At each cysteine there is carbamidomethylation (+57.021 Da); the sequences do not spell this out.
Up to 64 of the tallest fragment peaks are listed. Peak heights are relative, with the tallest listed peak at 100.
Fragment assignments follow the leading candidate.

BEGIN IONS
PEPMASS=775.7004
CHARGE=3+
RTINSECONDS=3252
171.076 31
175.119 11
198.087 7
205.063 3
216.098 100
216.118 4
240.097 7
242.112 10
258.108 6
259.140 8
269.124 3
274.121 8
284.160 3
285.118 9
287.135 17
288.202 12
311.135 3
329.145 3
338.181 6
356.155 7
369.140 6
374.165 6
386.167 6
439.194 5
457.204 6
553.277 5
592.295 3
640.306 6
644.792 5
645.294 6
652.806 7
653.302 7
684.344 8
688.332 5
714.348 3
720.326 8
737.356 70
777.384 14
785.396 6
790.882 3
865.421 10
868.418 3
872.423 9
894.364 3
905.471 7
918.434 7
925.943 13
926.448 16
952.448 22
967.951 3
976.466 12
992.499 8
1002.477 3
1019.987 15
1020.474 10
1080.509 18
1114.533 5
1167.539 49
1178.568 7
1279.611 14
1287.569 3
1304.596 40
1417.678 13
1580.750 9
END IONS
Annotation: y(1) +R 175.119; y(2) +Y 338.181; y(4) +SQ 553.277; y(5) +S 640.306; y(6) +P 737.356; y(7) +Q 865.421; y(8) +S 952.448; y(9) +Q 1080.509; y(10) +S 1167.539; y(11) +H 1304.596; y(11)^2 652.806; y(12) +L 1417.678; y(13) +Y 1580.750; y(13)^2 790.882; y(17)^2 925.943; y(18)^2 +T 976.466; y(19)^2 +S 1019.987; b(3) +SGA 216.098; b(4) +A 287.135; b(5) +S 374.165; y(6)-17 720.326; y(11)-17 1287.569; y(18)-17^2 967.951; b(3)-18 198.087; b(4)-18 269.124; b(5)-18 356.155; b(6)-18 457.204; a(4) 259.140; y(11)^2 iso1 653.302; y(17)^2 iso1 926.448
Peptide candidates:
- SGAASTGGGVYLHSQSQPSSQYR, probability 0.99
Molecular formula: C97H149N31O36; Calculated monoisotopic mass: 2324.0782 Da; Intensity explained: 67%; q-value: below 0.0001; From protein: FERM domain-containing protein 4A (Frmd4a, Q8BIE6); Location: 793-815; Protein's organism: Mus musculus

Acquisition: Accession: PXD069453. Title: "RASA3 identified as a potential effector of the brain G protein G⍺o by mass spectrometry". Sample origin: Mus musculus. Experimental condition: material: whole brain lysate immunoprecipitate; treatment: control IgG IP; extract: gel plug in-gel tryptic digest. The digest was prepared with trypsin. The experiment used Q Exactive Plus as its mass spectrometer.